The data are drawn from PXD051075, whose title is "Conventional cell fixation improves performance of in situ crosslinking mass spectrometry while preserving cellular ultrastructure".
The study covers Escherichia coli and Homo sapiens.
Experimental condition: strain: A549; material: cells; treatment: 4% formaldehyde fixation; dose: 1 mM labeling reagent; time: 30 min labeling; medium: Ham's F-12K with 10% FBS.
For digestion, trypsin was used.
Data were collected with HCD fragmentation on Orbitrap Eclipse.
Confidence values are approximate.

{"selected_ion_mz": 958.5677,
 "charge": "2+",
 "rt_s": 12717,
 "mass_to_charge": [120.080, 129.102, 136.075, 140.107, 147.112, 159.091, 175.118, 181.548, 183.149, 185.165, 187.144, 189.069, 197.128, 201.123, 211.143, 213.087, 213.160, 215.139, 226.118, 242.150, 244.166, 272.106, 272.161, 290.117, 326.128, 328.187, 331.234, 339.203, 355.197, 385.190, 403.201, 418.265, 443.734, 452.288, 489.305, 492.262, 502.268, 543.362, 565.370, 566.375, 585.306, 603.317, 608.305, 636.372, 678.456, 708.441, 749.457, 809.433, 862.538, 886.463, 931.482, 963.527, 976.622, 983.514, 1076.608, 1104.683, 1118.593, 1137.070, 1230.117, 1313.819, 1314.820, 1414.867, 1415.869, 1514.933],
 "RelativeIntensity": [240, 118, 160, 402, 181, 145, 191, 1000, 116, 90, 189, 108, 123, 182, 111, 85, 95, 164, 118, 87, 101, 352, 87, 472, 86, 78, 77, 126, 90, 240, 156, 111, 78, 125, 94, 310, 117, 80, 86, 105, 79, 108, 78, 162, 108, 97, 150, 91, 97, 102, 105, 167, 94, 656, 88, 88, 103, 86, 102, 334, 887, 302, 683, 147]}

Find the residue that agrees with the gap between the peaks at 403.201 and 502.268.
The spacing of 99.067 matches valine (V), whose residue mass is 99.068.

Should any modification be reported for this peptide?
Yes. On the peptide: propionylation on K16.

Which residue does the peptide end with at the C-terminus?
K, that is, lysine.

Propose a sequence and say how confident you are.
GMTLVTPLQLLLFASK[Propionyl]K
ID confidence: 90%

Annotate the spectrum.
147.112 = y1, 331.234 = y2, 418.265 = y3, 489.305 = y4, 636.372 = y5, 749.457 = y6, 862.538 = y7, 1313.819 = y11, 1414.867 = y12, 189.069 = b2, 290.117 = b3, 403.201 = b4, 502.268 = b5, 603.317 = b6, 129.102 = y1-H2O, 272.106 = b3-H2O, 385.190 = b4-H2O, 585.306 = b6-H2O, 339.203 = internal-PLQ, 452.288 = internal-PLQL, 565.370 = internal-PLQLL, 678.456 = internal-PLQLLL, 120.080 = imm. F

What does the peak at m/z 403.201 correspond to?
m/z 403.201 represents b4, namely the first 4 residues (GMTL), charge 1+.

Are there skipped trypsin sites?
None were missed.

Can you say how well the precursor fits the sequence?
The expected m/z is 958.5681, making the error -0.4 ppm.

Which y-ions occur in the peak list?
y1, y2, y3, y4, y5, y6, y7, y11 and y12.